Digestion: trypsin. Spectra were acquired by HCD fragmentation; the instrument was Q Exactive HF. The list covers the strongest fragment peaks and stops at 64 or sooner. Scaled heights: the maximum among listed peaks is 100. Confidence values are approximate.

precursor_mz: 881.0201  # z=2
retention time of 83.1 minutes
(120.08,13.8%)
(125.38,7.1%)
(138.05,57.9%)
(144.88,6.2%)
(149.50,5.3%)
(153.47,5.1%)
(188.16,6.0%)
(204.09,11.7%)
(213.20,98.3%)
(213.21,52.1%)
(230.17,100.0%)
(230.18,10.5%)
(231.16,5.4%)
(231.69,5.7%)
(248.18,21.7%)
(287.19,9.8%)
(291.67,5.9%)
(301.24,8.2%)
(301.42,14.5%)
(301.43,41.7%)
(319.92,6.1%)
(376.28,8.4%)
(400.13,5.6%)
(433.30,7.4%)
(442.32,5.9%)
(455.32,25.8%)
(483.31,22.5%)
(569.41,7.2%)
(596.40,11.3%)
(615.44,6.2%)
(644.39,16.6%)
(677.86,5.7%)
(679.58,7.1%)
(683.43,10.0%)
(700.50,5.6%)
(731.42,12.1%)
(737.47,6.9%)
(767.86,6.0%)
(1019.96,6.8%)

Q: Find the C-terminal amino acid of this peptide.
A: That is lysine (K).

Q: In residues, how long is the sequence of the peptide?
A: A total of 13 residues.

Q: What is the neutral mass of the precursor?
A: Using (m/z − 1.00728) × 2, the mass is 1760.026 Da.

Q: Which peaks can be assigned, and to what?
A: 376.28 [y1] | 433.30 [y2] | 644.39 [y4] | 731.42 [y5] | 287.19 [b1] | 483.31 [b3] | 596.40 [b4] | 683.43 [b5] | 455.32 [a3] | 120.08 [imm(F)] | 230.17 [whole tag]

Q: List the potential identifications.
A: [TMT6plex]-GPVLSLSFSPNGK[TMT6plex] (confidence 99%)

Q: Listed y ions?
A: y1, y2, y4 and y5.

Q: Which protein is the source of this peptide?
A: TAF5-like RNA polymerase II p300/CBP-associated factor-associated factor 65 kDa subunit 5L (Taf5l, Q91WQ5), residues 469 to 481.

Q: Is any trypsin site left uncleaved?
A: It has none.